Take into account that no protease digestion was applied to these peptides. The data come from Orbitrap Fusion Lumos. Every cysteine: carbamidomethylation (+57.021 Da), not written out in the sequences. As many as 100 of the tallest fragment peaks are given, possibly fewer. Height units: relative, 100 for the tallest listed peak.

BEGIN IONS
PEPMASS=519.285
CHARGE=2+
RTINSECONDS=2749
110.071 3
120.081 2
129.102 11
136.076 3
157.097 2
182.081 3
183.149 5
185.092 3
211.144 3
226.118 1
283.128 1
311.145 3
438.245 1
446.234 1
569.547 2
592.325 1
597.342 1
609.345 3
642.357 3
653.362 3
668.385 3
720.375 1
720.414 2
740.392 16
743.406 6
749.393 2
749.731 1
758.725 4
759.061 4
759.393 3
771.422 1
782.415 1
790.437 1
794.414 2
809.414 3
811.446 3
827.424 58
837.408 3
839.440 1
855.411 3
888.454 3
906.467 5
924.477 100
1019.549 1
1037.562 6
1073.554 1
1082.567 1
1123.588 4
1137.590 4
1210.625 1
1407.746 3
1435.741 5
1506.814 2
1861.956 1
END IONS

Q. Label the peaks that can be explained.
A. y1 = 182.081 | y2 = 283.128 | y5 = 653.362 | y6 = 740.392 | y7 = 827.424 | y8 = 924.477 | b2 = 211.144 | b6 = 642.357 | y7-H2O = 809.414 | y8-H2O = 906.467 | a2 = 183.149 | precursor = 1037.562 | internal-PS-CO = 157.097 | internal-PS = 185.092 | immonium Y = 136.076

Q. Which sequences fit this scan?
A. LPSSTRITY [confident]

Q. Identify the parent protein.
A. Protein capicua homolog (CIC, Q96RK0, Homo sapiens), residues 1907 to 1915.

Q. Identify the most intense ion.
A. At m/z 924.477: y8, corresponding to the last 8 residues (PSSTRITY), charge 1+.